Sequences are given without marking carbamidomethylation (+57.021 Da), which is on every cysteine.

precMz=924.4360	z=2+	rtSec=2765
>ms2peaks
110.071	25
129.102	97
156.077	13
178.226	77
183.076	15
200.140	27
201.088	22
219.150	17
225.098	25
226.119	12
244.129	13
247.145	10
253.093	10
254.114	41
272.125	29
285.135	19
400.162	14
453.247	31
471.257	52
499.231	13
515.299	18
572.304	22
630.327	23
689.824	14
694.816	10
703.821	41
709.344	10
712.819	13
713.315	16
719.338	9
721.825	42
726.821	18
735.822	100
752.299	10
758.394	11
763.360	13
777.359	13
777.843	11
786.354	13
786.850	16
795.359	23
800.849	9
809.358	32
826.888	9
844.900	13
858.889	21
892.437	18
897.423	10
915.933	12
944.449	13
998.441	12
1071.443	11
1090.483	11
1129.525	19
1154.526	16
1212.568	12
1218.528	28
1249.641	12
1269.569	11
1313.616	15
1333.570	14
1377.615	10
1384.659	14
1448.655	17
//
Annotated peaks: 110.071: Imm-H, 183.076: b2-18, 200.140: internal AK, 201.088: b2, 219.150: internal FV-28, 225.098: internal DH-28, 244.129: a3, 247.145: internal FV, 253.093: internal DH, 254.114: b3-18, 272.125: b3, 285.135: internal HF, 400.162: internal DHF, 453.247: b5-18, 471.257: b5, 499.231: internal DHFV, 515.299: y4, 572.304: b6, 630.327: y5, 719.338: b7, 726.821: b14-18^2, 735.822: b14^2, 800.849: b15-17^2, 809.358: b15^2, 858.889: b16^2, 892.437: prec-64^2, 915.933: prec-17^2, 944.449: y8, 1090.483: b11, 1129.525: y10, 1212.568: y11-64, 1269.569: b13-64, 1313.616: y12-64, 1333.570: b13, 1377.615: y12, 1384.659: y13-64, 1448.655: y13
Candidate: (ac)-ASAKATM(ox)GQGEQDHFVL
Assignment confidence: confident, 99%
Mods: acetylation on the N-terminus and oxidation on M7
Monoisotopic mass: 1846.8520 Da
Intensity explained: 58%
Bond coverage: 13 of 16
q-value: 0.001
Measured neutral mass: 1846.857 Da

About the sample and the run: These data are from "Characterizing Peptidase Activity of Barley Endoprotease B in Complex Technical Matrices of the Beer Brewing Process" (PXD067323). Organisms in this study: Hordeum vulgare subsp. vulgare and Komagataella phaffii. No enzymatic digestion preceded the measurement of these peptides. Acquisition: HCD on Orbitrap Fusion Lumos.